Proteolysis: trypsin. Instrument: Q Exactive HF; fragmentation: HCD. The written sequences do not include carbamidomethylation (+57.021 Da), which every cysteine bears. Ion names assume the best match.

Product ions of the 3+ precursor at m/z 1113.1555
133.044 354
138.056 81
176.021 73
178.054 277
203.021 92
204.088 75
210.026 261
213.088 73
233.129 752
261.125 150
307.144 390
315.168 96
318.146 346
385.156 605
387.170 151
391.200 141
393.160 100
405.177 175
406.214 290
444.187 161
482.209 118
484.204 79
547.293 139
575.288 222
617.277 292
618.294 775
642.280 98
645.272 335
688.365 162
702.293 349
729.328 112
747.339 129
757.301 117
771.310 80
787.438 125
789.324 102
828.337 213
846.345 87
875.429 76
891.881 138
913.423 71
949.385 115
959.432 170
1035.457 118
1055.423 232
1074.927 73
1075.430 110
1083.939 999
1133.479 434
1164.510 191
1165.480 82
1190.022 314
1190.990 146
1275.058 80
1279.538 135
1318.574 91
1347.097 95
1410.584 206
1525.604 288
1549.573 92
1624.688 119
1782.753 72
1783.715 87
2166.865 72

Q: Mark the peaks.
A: 307.144 y2 +CK, 406.214 y3 +V, 261.125 y4^2+ +D, 618.294 y5 +P, 747.339 y6 +E, 875.429 y7 +K, 1035.457 y8 +C, 1164.510 y9 +E, 1279.538 y10 +D, 1410.584 y11 +M, 1525.604 y12 +D, 1624.688 y13 +V, 1782.753 y15 +SA, 891.881 y15^2+, 949.385 y16^2+ +D, 1055.423 y18^2+ +PD, 2166.865 y19 +G, 1083.939 y19^2+, 1133.479 y20^2+ +V, 1190.022 y21^2+ +I, 1275.058 y23^2+ +GI, 1318.574 y24^2+ +S, 1347.097 y25^2+ +G, 385.156 b3 +[Gln->pyro-Glu]-QIC, 482.209 b4 +P, 645.272 b5 +Y, 702.293 b6 +G, 789.324 b7 +S, 846.345 b8 +G, 959.432 b9 +I, 729.328 y6-18, 1074.927 y19-18^2+, 1075.430 y19-17^2+, 771.310 b7-18, 828.337 b8-18, 617.277 a5, 213.088 int PD, 315.168 int GSGI, 318.146 int PYG, 405.177 int PYGS, 575.288 int PYGSGI, 133.044 imm C(cam)

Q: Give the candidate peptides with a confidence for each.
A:
  [Gln->pyro-Glu]-QICPYGSGIIVGPDDSAVDMDECKEPDVCK (99%)

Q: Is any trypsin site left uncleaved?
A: Uncut after K24; total 1.

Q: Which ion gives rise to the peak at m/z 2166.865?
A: At m/z 2166.865 the ion is y19, which denotes the last 19 residues (GPDDSAVDMDECKEPDVCK), charge 1+.

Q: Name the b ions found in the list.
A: b3, b4, b5, b6, b7, b8 and b9.

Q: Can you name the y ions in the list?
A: y2, y3, y4, y5, y6, y7, y8, y9, y10, y11, y12, y13, y15, y16, y18, y19, y20, y21, y23, y24 and y25.